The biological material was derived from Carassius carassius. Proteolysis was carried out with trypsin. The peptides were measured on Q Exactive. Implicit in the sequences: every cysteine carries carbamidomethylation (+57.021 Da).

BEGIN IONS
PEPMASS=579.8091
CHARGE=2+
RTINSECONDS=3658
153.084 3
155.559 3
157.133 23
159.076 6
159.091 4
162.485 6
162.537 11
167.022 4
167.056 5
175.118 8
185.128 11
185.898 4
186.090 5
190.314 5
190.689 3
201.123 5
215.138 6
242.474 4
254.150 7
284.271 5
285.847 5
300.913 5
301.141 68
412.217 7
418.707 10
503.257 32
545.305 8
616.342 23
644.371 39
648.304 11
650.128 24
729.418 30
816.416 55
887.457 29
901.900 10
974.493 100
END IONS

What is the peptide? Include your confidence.
ALSAGDVEAAVR [confident, 99%]

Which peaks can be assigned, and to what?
{"a2": 157.133, "int. SA": 159.076, "y1": 175.118, "b2": 185.128, "int. LS": 201.123, "b3-18": 254.150, "y5": 545.305, "y6": 644.371, "y8": 816.416, "y9": 887.457, "y10": 974.493}

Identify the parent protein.
Stress-induced-phosphoprotein 1 (stip1, A0A6P6NRJ8, Carassius auratus), residues 14 to 25.

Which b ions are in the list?
b2.

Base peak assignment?
You are looking at y10 at m/z 974.493, which corresponds to the last 10 residues (SAGDVEAAVR), charge 1+.